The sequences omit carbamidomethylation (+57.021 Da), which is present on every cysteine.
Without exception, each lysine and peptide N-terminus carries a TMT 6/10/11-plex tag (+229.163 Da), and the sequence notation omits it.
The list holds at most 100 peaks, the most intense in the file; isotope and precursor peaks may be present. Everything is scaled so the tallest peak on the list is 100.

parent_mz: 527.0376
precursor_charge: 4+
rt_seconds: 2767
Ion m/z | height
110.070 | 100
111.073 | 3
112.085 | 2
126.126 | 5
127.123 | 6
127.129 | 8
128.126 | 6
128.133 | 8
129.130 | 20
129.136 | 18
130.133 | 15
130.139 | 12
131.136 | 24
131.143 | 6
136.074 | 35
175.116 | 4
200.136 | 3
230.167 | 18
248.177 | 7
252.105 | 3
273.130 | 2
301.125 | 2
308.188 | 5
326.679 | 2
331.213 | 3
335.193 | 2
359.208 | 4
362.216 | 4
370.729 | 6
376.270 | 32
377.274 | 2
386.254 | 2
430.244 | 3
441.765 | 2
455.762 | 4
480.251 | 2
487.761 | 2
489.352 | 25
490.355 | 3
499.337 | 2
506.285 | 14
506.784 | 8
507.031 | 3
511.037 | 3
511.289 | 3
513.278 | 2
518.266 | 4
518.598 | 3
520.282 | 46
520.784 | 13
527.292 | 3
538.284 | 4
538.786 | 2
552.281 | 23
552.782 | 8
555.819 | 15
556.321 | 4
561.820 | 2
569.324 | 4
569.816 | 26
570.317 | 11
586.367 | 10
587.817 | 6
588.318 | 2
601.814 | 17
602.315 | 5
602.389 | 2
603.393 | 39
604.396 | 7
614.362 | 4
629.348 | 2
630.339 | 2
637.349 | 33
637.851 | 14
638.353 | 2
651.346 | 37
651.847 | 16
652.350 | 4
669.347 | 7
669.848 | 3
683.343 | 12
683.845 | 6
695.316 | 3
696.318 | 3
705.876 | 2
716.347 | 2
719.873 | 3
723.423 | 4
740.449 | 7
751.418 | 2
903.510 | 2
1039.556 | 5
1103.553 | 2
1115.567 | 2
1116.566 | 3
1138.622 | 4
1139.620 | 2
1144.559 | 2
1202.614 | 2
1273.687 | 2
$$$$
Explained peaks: 376.270 is y1 | 489.352 is y2 | 603.393 is y3 | 740.449 is y4 | 370.729 is y4^2 | 903.510 is y5 | 630.339 is y9^2 | 359.208 is b1 | 430.244 is b2 | 487.761 is b7^2 | 1103.553 is b8 | 552.281 is b8^2 | 1202.614 is b9 | 601.814 is b9^2 | 683.343 is b10^2 | 586.367 is y3-NH3 | 723.423 is y4-NH3 | 362.216 is y4-NH3^2 | 513.278 is b3-CH4SO | 716.347 is b4-NH3 | 1039.556 is b8-CH4SO | 1138.622 is b9-CH4SO | 331.213 is a1 | 511.037 is parent-CH4SO^4 | 252.105 is internal HN | 273.130 is internal YH-CO | 301.125 is internal YH | 110.070 is imm. H | 112.085 is imm. R-NH3 | 136.074 is imm. Y | 230.167 is whole tag | 126.126 is reporter | 127.123 is reporter | 127.129 is reporter | 128.126 is reporter | 128.133 is reporter | 129.130 is reporter | 129.136 is reporter | 130.133 is reporter | 130.139 is reporter | 131.136 is reporter | 131.143 is reporter | 111.073 is imm. H iso1 | 377.274 is y1 iso1 | 490.355 is y2 iso1 | 511.289 is parent-CH4SO^4 iso1 | 552.782 is b8^2 iso1 | 602.315 is b9^2 iso1 | 604.396 is y3 iso1 | 683.845 is b10^2 iso1 | 1139.620 is b9-CH4SO iso1
Best candidate: EAM(ox)RIGAEVYHNLK (firm, 99%)
Error: -13.8 ppm
Backbone bonds with an ion: 10 of 13
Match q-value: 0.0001

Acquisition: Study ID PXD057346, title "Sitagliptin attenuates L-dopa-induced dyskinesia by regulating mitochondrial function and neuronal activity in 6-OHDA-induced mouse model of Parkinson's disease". Sample species: Mus musculus. The study tests whether sitagliptin, an antidiabetic drug, reduces L-dopa-induced dyskinesia in a mouse model of Parkinson's disease made by unilateral 6-OHDA lesion. Lesioned mice received L-dopa with vehicle or with sitagliptin for 11 days, and striatal proteomes were compared by TMT 11-plex labelling with high-pH fractionation. Conditions of this sample: run type: fraction series; material: striatum; mixed conditions: vehicle + L-dopa and sitagliptin + L-dopa; fraction: fraction 01. enzyme=trypsin. Spectra were acquired by HCD fragmentation; the instrument was Orbitrap Exploris 240.